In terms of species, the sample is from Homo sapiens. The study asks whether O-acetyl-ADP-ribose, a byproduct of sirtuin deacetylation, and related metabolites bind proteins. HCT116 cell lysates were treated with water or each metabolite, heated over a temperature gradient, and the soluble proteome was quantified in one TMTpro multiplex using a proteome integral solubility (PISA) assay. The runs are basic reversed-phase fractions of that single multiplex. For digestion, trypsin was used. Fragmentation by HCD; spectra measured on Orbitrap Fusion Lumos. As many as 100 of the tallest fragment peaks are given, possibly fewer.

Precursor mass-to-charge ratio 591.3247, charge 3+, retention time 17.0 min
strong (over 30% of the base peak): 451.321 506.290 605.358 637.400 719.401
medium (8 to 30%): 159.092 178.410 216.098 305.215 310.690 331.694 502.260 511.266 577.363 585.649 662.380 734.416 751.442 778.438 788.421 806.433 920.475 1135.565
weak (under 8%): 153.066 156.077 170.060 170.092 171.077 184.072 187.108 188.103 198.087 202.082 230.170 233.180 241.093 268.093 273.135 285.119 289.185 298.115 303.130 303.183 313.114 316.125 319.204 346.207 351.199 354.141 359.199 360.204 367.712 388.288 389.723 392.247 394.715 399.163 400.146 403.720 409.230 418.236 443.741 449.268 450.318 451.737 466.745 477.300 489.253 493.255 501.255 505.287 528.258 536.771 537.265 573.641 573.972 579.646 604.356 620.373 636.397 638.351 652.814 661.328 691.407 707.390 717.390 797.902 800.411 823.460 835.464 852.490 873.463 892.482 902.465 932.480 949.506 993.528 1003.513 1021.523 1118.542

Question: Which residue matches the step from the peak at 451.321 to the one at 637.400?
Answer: It works out to 186.079, which fits tryptophan (W) (residue mass 186.079).

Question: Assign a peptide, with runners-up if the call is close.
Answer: (tmtpro)-SGGVGGSNTNWK(tmtpro) [firm, 99%]

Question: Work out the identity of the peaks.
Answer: y(1)+ +K(tmtpro) at 451.321, y(2)+ +W at 637.400, y(2)++ at 319.204, y(3)+ +N at 751.442, y(4)+ +T at 852.490, b(1)+ +(tmtpro)-S at 392.247, b(2)+ +G at 449.268, b(3)+ +G at 506.290, b(4)+ +V at 605.358, b(5)+ +G at 662.380, b(6)+ +G at 719.401, b(7)+ +S at 806.433, b(8)+ +N at 920.475, b(9)+ +T at 1021.523, b(10)+ +N at 1135.565, y(2)-NH3+ at 620.373, y(2)-NH3++ at 310.690, y(3)-NH3+ at 734.416, y(3)-NH3++ at 367.712, y(4)-NH3+ at 835.464, y(4)-NH3++ at 418.236, y(5)-NH3+ at 949.506, b(7)-H2O+ at 788.421, b(8)-H2O+ at 902.465, b(9)-H2O+ at 1003.513, b(10)-NH3+ at 1118.542, a(4)+ at 577.363, a(6)+ at 691.407, a(7)+ at 778.438, a(8)+ at 892.482, a(9)+ at 993.528, p-NH3+++ at 585.649, int SN-H2O at 184.072, int NT-CO at 188.103, int NT-H2O at 198.087, int SN at 202.082, int NT at 216.098, int SNT-H2O at 285.119, int SNT at 303.130, int GGSN at 316.125, imm(W) at 159.092, intact tag at 305.215

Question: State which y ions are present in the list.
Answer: y1, y2, y3 and y4.